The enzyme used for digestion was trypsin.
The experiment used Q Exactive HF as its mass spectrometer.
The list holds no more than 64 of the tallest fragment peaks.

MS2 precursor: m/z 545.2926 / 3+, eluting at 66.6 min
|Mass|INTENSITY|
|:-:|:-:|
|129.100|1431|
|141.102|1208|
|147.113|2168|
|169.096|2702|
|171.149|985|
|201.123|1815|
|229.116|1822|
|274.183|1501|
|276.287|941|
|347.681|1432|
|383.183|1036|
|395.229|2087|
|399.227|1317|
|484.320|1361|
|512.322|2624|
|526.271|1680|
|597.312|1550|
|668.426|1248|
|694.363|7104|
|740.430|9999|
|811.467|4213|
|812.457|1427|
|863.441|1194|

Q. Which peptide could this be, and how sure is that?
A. IREILDAEPAMTFK
Estimated confidence: 99%

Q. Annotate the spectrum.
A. {"int(PA-CO)": 141.102, "y1": 147.113, "int(PA)": 169.096, "y6++": 347.681, "y3": 395.229, "b3": 399.227, "a4": 484.320, "b4": 512.322, "y4": 526.271, "y5": 597.312, "y6": 694.363, "b6": 740.430, "b7": 811.467}

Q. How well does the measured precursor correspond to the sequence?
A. The calculated m/z is 545.2921, so the error is +0.9 ppm.

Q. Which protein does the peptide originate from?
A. ABC transporter, ATP-binding/permease protein (SP_2075, A0A0H2USC5), residues 303 to 316.

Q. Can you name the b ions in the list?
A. b3, b4, b6 and b7.